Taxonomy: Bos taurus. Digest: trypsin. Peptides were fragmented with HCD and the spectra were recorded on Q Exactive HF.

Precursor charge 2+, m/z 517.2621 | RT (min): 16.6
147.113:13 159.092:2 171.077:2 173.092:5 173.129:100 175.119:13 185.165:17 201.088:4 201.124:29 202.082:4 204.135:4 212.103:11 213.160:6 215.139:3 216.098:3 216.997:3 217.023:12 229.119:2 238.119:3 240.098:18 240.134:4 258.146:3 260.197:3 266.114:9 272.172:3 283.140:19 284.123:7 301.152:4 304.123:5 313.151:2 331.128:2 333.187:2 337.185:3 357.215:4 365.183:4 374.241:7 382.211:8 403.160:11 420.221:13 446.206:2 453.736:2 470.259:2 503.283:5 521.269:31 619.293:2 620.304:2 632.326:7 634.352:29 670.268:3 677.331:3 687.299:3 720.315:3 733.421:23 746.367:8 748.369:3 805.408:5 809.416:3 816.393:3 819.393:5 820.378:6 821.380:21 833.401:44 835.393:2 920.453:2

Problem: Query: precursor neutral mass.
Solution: Computed: 1032.510 Da. Method: (m/z − 1.00728) × 2.

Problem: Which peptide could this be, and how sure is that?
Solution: SLSNEENLK
Probability: 99%

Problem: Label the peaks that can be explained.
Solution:
147.113 → y1+
260.197 → y2+
374.241 → y3+
503.283 → y4+
632.326 → y5+
746.367 → y6+
833.401 → y7+
201.124 → b2+
357.215 → y3-NH3+
173.129 → a2+
331.128 → internal SNE

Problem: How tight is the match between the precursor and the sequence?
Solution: The calculated m/z is 517.2617, so the error is +0.9 ppm.